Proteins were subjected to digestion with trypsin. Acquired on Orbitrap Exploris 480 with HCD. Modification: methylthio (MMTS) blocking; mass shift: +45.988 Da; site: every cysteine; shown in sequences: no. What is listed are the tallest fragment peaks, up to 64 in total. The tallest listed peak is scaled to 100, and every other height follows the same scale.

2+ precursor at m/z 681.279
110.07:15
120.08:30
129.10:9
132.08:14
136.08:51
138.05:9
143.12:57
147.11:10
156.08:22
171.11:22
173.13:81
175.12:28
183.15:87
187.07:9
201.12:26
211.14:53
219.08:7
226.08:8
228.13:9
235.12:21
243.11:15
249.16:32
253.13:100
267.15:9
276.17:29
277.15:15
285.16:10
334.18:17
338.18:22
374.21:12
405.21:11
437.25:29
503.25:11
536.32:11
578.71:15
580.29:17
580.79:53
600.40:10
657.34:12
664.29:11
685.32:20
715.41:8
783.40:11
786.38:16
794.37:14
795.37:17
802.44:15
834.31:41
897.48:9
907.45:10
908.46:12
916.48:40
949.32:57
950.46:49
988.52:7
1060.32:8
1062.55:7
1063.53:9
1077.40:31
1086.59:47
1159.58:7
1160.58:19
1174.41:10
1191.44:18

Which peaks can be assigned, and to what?
136.08 imm. Y, 143.12 a2, 171.11 b2, 175.12 y1, 285.16 b3, 338.18 y2, 437.25 y3, 536.32 y4, 685.32 y5, 834.31 y6, 1077.40 y8, 1174.41 y9-NH3, 1191.44 y9

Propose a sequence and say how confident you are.
GLNQDCCVVYR
Certainty: 99%
Other contenders: none

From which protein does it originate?
Serine/threonine-protein kinase A-Raf (Araf, P14056), residues 53 to 63.